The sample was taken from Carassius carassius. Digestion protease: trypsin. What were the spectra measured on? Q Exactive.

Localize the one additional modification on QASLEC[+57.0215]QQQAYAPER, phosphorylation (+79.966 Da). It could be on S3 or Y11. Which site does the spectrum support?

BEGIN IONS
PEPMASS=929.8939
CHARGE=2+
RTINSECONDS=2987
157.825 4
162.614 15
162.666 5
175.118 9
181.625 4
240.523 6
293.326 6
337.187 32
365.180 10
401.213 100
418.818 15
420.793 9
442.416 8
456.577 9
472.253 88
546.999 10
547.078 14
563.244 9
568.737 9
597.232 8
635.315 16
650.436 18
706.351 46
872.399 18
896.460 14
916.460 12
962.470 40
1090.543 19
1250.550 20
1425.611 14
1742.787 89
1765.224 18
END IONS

With the modification at S3, the peptide reads QAS[+79.9663]LEC[+57.0215]QQQAYAPER. What is seen for y6 at 706.351, y8 at 962.470 and y10 at 1250.550 fits S3 and does not fit Y11.

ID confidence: high
Fragment annotation: 401.21 -> y3, 472.25 -> y4, 706.35 -> y6, 962.47 -> y8, 1250.55 -> y10, 1090.54 -> y9, 635.32 -> y5, 175.12 -> y1